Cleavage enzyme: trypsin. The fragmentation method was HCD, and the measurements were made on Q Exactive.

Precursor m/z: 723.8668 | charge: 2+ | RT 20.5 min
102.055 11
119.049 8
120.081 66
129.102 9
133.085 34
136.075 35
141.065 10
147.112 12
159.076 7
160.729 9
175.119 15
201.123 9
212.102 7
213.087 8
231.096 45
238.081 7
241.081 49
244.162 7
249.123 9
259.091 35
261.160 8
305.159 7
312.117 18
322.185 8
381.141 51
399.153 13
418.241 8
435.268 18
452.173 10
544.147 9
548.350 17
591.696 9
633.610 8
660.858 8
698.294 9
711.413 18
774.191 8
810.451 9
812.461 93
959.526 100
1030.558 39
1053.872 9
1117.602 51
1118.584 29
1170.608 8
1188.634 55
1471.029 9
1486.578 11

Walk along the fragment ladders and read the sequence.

The neutral mass of the precursor (m/z 723.8668, 2+) is 1445.719 Da.

y-ion series, C-terminus onward, starting at 19.018 (water plus a proton):
y1 175.119: +156.101 = R
y2 322.185: +147.066 = F
y3 435.268: +113.083 = L/I
y4 548.350: +113.082 = L/I
y5 711.413: +163.063 = Y
y6 812.461: +101.048 = T
y7 959.526: +147.065 = F
y8 1030.558: +71.032 = A
y9 1117.602: +87.044 = S
y10 1188.634: +71.032 = A
Gap from the last y ion to MH+: 258.09 = a gap consistent with E + E

Putting the steps together: (258.09 Da)ASAFTYLLFR. This is not a full sequence. Read L as L or I.

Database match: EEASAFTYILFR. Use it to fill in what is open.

258.09 = EE (calculated 258.085)
The whole peptide comes to 1445.719 Da, against 1445.719 measured.

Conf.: 0.99
Explained peaks: 175.119 = y1 | 322.185 = y2 | 435.268 = y3 | 548.350 = y4 | 711.413 = y5 | 812.461 = y6 | 959.526 = y7 | 1030.558 = y8 | 1117.602 = y9 | 1188.634 = y10 | 259.091 = b2 | 305.159 = y2-NH3 | 418.241 = y3-NH3 | 1170.608 = y10-H2O | 241.081 = b2-H2O | 312.117 = b3-H2O | 399.153 = b4-H2O | 102.055 = a1 | 231.096 = a2 | 141.065 = internal-AS-H2O | 159.076 = internal-AS | 249.123 = internal-FT | 261.160 = internal-LF | 120.081 = imm F | 136.075 = imm Y